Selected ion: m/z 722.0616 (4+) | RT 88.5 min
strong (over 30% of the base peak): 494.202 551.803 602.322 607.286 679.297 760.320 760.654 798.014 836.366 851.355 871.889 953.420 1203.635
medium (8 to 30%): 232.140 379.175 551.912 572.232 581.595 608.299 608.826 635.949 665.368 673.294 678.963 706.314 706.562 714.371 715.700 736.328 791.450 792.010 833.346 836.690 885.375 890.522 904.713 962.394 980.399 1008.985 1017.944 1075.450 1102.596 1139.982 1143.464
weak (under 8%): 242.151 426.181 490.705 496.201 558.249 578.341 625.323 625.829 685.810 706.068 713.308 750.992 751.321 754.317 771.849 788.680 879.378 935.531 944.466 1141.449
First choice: FSHSSNNPRDDIATEAYEDELDM[Oxidation]GR
Probability correct: 90%
Chemical formula: C118H177N35O48S; Theoretical neutral mass: 2884.2206 Da; Mass error: -1.1 ppm; Bonds covered: 11 of 24; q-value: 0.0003; From protein: Metabotropic glycine receptor (Gpr158, Q8C419); Residues: 667-691
Labelled peaks:
* 232.140 = y2
* 379.175 = y3
* 426.181 = y7^2
* 490.705 = y8^2
* 494.202 = y4
* 572.232 = y9^2
* 581.595 = b16^3
* 607.286 = y5
* 635.949 = b17^3
* 678.963 = b18^3
* 679.297 = b18^3+i
* 685.810 = b12^2
* 736.328 = y6
* 760.320 = b20^3
* 760.654 = b20^3+i
* 771.849 = b14^2
* 798.014 = b21^3
* 833.346 = y7-18
* 836.366 = b15^2
* 851.355 = y7
* 871.889 = b16^2
* 885.375 = b23^3
* 953.420 = b17^2
* 962.394 = y8-18
* 980.399 = y8
* 1017.944 = b18^2
* 1075.450 = b19^2
* 1139.982 = b20^2
* 1143.464 = y9

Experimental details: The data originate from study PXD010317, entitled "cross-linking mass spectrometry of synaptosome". Organism: Mus musculus. Sample conditions: run type: fraction series; strain: C57BL/6; material: hippocampus; extract: synaptosome fraction; treatment: DSSO cross-linking; fraction: SCX fraction 19. Enzyme used for proteolysis: trypsin. Mass spectrometer LTQ Orbitrap Elite, fragmentation CID.